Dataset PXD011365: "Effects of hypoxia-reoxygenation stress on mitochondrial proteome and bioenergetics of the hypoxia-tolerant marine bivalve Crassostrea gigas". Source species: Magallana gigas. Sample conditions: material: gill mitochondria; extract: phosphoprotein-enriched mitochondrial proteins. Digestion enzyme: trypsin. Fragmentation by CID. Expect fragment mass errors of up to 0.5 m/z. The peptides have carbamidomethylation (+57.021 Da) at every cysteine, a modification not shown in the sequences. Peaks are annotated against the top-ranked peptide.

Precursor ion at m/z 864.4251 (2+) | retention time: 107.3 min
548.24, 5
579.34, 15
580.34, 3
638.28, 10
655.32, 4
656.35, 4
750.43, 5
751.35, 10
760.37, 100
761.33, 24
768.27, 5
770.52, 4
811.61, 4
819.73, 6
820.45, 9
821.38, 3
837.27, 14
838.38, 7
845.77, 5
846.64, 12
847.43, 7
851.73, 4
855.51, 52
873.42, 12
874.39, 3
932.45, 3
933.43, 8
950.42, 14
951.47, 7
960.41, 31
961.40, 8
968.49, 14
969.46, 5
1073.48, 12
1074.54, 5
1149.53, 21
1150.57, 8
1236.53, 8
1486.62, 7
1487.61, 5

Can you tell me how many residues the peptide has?
14 residues.

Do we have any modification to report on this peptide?
Negative.

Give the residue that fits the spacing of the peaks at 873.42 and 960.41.
The distance between the peaks is 86.99, which fits the residue mass of serine (S), 87.03.

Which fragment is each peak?
y4 = 548.24 | y6 +PD = 760.37 | y7 +L = 873.42 | y8 +S = 960.41 | y9 +L = 1073.48 | y10 +Y = 1236.53 | y12 +SY = 1486.62 | b5 = 655.32 | b6 +L = 768.27 | b8 +SL = 968.49 | b5-17 = 638.28 | b6-18 = 750.43 | b6-17 = 751.35 | b7-18 = 837.27 | b8-18 = 950.42 | prec-18^2 = 855.51 | y6 M+1 = 761.33 | y7 M+1 = 874.39 | y8 M+1 = 961.40 | b8 M+1 = 969.46 | y9 M+1 = 1074.54 | y12 M+1 = 1487.61

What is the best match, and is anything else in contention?
1. QISYYLSLPDNVCR - 0.99

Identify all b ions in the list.
b5, b6 and b8.

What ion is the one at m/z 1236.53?
The m/z 1236.53 peak is y10, meaning the last 10 residues (YLSLPDNVCR), charge 1+.

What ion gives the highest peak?
m/z 760.37: y6, the last 6 residues (PDNVCR), charge 1+.